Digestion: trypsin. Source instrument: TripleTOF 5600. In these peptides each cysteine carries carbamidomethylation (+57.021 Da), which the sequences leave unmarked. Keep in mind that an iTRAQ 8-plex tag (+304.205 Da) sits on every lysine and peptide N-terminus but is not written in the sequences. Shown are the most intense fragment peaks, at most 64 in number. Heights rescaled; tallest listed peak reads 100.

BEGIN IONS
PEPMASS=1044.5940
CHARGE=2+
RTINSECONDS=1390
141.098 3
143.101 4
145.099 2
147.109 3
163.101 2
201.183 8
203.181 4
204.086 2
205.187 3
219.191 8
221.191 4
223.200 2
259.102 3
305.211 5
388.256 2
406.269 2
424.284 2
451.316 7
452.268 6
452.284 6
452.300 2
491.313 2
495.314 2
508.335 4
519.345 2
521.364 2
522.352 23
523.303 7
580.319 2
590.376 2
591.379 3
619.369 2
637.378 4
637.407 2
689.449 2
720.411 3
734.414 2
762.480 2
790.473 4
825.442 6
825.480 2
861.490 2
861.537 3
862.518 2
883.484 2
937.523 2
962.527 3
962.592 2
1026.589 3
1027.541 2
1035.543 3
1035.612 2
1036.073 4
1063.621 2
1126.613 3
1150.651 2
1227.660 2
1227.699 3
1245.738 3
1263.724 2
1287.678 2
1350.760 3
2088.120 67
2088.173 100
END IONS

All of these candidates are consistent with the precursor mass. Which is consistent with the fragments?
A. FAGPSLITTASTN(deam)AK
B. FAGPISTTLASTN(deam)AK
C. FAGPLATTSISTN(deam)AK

Chosen: C (FAGPLATTSISTN(deam)AK).

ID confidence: 99%
Peak assignments: 451.316 = y1, 522.352 = y2, 637.378 = y3, 1126.613 = y8, 1227.660 = y9, 452.284 = b1, 790.473 = b5, 1063.621 = b8, 1150.651 = b9, 1263.724 = b10, 1350.760 = b11, 619.369 = y3-H2O, 720.411 = y4-H2O, 1245.738 = b10-H2O, 424.284 = a1, 495.314 = a2, 762.480 = a5, 1035.612 = a8, 1036.073 = prec-NH3++, 2088.173 = prec, 305.211 = intact tag